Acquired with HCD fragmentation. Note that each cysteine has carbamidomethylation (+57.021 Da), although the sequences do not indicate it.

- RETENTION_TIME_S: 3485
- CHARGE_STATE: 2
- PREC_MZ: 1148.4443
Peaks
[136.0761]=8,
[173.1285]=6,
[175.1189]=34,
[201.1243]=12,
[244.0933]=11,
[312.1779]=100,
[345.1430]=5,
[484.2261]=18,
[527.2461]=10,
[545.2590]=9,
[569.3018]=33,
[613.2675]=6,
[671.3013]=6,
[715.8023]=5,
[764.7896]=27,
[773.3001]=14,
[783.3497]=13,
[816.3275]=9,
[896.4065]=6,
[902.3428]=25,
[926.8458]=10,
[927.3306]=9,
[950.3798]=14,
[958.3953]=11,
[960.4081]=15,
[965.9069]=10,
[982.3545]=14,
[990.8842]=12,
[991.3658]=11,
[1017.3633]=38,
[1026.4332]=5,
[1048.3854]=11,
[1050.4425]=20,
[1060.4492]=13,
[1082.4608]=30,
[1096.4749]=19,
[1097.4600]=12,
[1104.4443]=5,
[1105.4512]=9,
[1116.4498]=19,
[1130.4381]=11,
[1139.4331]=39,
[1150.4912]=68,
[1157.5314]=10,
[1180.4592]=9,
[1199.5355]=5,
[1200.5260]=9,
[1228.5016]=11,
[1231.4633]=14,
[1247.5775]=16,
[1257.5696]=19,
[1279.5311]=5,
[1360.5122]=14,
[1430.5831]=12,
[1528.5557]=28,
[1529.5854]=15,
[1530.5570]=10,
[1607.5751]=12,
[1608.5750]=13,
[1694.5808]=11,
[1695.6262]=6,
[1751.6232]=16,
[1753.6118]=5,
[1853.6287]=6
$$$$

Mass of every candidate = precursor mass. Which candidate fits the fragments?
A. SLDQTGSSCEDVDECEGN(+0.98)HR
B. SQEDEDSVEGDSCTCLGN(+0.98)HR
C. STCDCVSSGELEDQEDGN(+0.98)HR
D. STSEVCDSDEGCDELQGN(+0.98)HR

SLDQTGSSCEDVDECEGN(+0.98)HR, choice A. b and y ions that find a matching peak: 20 for A, 5 for B, 3 for C and 4 for D.

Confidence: 0.99
Fragment ions:
a2	173.13
y1	175.12
b2	201.12
DQ internal	244.09
y2	312.18
DQT internal	345.14
y4	484.23
b5-H2O	527.25
b5	545.26
y5	613.27
b7-H2O	671.30
y6	773.30
y7	902.34
y16^2+	926.85
y17-NH3^2+	982.35
y17^2+	990.88
y8	1017.36
y18^2+	1048.39
y9	1116.45
precursor-H2O^2+	1139.43
b11	1180.46
y10	1231.46
b12	1279.53
y11	1360.51
y13	1607.58
y13 13C	1608.58
y14	1694.58
y15	1751.62